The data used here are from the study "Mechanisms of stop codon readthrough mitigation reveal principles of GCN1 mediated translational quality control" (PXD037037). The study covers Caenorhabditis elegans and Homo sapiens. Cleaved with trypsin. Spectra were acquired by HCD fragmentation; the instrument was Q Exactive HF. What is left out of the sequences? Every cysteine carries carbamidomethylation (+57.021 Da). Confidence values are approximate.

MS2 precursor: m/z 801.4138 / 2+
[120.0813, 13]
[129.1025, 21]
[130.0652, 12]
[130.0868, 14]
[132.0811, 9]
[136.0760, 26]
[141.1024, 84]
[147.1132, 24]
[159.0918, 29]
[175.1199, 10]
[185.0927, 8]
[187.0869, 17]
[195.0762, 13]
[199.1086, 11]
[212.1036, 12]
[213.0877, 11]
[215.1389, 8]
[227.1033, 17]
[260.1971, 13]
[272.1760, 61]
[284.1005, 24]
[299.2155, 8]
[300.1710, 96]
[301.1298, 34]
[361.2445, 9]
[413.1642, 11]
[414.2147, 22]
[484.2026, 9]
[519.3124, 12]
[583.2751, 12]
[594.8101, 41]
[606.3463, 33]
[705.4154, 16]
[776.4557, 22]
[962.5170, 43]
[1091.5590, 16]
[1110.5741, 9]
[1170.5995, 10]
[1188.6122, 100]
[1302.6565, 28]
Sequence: IWNPEGEAVSSATLK
Est. probability: 99%
Precursor error: +2.1 ppm | Share of listed intensity explained: 74% | Cleavages seen: 11 of 14 | Protein: Kettin homolog (ketn-1, V6CLP5) | Position in protein: 3127-3141 | Taxon: Caenorhabditis elegans | Neutral mass: 1600.813 Da
What each peak is: 1188.6122 -> y12, 300.1710 -> b2, 272.1760 -> a2, 962.5170 -> y10, 594.8101 -> y12(2+), 301.1298 -> int(WN), 606.3463 -> y6, 159.0918 -> W immonium, 1302.6565 -> y13, 147.1132 -> y1, 776.4557 -> y8, 414.2147 -> b3, 129.1025 -> y1-H2O, 227.1033 -> int(PE), 1091.5590 -> y11, 705.4154 -> y7, 130.0868 -> y1-NH3, 260.1971 -> y2, 212.1036 -> int(NP), 519.3124 -> y5, 583.2751 -> int(PEGEAV), 199.1086 -> int(PE-CO), 413.1642 -> int(PEGE), 1170.5995 -> y12-H2O, 484.2026 -> int(PEGEA), 361.2445 -> y3, 215.1389 -> int(TL)